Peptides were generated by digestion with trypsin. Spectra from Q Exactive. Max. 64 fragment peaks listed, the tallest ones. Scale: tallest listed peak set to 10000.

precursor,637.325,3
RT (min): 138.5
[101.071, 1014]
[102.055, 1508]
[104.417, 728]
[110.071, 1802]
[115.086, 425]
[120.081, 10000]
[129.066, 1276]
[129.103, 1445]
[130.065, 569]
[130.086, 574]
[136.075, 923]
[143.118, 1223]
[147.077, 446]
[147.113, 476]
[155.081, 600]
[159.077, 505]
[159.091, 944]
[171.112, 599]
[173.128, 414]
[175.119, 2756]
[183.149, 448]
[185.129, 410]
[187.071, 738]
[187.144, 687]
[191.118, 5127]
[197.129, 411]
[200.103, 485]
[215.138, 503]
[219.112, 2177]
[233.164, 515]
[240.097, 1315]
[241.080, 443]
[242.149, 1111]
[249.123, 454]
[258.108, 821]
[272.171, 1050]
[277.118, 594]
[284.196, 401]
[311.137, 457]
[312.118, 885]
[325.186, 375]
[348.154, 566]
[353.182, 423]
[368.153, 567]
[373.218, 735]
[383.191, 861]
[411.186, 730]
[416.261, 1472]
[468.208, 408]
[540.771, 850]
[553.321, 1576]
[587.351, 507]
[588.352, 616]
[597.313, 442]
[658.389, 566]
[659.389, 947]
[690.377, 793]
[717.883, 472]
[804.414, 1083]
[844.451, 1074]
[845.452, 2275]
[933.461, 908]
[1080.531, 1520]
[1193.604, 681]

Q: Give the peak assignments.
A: 101.071 = imm(Q), 102.055 = imm(E), 110.071 = imm(H), 120.081 = imm(F), 129.066 = internal AG, 143.118 = internal GL-CO, 171.112 = internal GL, 175.119 = y1, 185.129 = internal LA, 191.118 = a2, 200.103 = internal QA, 219.112 = b2, 242.149 = internal AGL, 249.123 = internal FE-CO, 277.118 = internal FE, 284.196 = internal GLL, 348.154 = b3, 416.261 = y4, 540.771 = y9^2+, 553.321 = y5, 597.313 = y10^2+, 690.377 = y6, 717.883 = y13^2+, 804.414 = y7, 933.461 = y8, 1080.531 = y9, 1193.604 = y10

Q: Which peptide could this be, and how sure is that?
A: AFEQAGLLFENHHGLAR (0.99)
Another precursor seems to contribute: QEAVGEATLTPR (2+), giving 258.108 = b2, 272.171 = y2, 373.218 = y3, 587.351 = y5, 658.389 = y6, 844.451 = y8